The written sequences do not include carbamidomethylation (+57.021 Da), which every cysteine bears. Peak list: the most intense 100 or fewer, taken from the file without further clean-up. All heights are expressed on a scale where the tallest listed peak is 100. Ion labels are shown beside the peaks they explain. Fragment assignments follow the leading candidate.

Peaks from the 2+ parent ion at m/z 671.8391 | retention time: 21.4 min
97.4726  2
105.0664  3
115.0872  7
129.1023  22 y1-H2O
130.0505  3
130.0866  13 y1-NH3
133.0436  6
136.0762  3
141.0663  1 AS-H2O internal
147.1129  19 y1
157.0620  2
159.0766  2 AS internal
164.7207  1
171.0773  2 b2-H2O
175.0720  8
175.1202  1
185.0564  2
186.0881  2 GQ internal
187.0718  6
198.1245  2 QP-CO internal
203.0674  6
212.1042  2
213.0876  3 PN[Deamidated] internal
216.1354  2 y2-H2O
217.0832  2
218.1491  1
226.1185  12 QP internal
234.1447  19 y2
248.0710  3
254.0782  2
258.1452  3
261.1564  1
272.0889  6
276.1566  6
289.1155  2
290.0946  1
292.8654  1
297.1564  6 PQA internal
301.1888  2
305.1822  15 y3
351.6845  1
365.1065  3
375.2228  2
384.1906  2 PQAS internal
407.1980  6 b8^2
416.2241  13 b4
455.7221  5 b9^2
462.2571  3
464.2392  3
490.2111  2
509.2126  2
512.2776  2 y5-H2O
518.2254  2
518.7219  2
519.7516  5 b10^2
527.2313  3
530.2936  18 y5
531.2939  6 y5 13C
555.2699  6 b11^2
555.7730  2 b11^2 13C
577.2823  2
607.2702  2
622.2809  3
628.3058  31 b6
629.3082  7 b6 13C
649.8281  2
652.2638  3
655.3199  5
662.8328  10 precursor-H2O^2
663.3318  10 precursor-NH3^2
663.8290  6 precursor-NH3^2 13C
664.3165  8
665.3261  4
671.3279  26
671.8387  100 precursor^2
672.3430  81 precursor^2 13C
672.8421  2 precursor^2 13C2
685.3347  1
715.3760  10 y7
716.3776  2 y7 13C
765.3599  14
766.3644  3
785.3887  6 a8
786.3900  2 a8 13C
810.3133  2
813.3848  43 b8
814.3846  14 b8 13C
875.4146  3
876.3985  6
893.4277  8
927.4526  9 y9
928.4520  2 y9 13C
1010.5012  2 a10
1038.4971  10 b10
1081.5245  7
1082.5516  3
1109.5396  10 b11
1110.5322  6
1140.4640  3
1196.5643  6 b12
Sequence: STARPN[Deamidated]GQPQASK (99%)
PTMs: deamidation on N6
Formula: C54H91N19O21
Theoretical neutral mass: 1341.6637 Da
Precursor mass error: -0.0 ppm
Intensity explained: 72%
Bonds covered: 7 of 12
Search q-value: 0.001
Protein: Ras-related protein Rab-5B (Rab5b, P61021)
Organism: Mus musculus
Precursor neutral mass: 1341.664 Da
Order taken from the database: S1-R4, P5-N6, G7-Q8

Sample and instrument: Organism of origin: Mus musculus. Sample details: genotype: wild type. The peptides come from proteins digested with trypsin. Data were collected with HCD fragmentation on Q Exactive Plus.